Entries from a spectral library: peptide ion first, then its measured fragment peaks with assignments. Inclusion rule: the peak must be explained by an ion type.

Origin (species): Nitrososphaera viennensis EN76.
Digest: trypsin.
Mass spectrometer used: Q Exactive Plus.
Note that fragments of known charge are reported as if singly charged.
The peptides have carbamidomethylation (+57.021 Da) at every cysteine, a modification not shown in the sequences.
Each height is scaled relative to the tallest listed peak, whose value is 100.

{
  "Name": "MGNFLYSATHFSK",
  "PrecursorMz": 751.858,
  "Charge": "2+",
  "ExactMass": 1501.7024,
  "peak_mz": [104.05, 120.08, 129.10, 147.11, 303.11, 319.14, 422.18, 433.16, 450.18, 546.24, 690.35, 777.38, 940.45, 1053.53, 1200.61],
  "h": [16, 17, 39, 22, 58, 10, 41, 6, 7, 10, 6, 44, 100, 33, 9],
  "assignment": ["immonium M", "immonium F", "y1-H2O", "y1", "b3", "internal GNF", "a4", "b4-NH3", "b4", "b5-NH3", "y6", "y7", "y8", "y9", "y10"]
}
Reliability: high

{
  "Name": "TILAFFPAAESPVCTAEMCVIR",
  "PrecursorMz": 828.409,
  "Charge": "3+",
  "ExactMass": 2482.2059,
  "peak_mz": [175.12, 187.14, 197.13, 201.09, 215.14, 240.13, 288.20, 328.22, 332.20, 369.18, 381.25, 399.26, 456.21, 528.31, 546.33, 547.30, 668.31, 675.39, 678.34, 807.39, 878.42, 979.47, 1139.50, 1335.62, 1422.66],
  "h": [30, 86, 12, 5, 71, 16, 12, 33, 5, 25, 6, 27, 17, 14, 14, 8, 7, 10, 42, 61, 60, 57, 100, 42, 15],
  "assignment": ["y1", "a2", "b2-H2O", "internal AE", "b2", "internal PAA", "y2", "b3", "internal LAF", "internal PAAE", "b4-H2O", "b4", "internal PAAES", "b5-H2O", "b5", "y4", "y11^2", "b6-H2O", "y5", "y6", "y7", "y8", "y9", "y11", "y12"]
}
Reliability: high

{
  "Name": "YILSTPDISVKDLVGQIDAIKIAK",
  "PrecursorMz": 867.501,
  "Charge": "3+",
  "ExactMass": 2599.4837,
  "peak_mz": [201.12, 213.09, 218.15, 249.16, 277.15, 326.17, 331.23, 390.24, 459.33, 512.27, 643.45, 758.48, 871.56, 1053.60, 1056.64, 1106.14, 1268.78, 1383.83, 1511.91, 1698.02, 1811.09, 2023.19, 2124.23, 2324.35],
  "h": [4, 5, 4, 100, 68, 4, 5, 8, 9, 2, 8, 8, 5, 4, 23, 18, 4, 8, 8, 3, 6, 39, 4, 44],
  "assignment": ["y2-NH3", "internal PD", "y2", "a2", "b2", "internal PDI", "y3", "b3", "y4", "internal PDISV", "y6", "y7", "y8", "y20-H2O^2", "y10", "y21^2", "y12", "y13", "y14", "y16", "y17", "y19", "y20", "y22"]
}
Reliability: high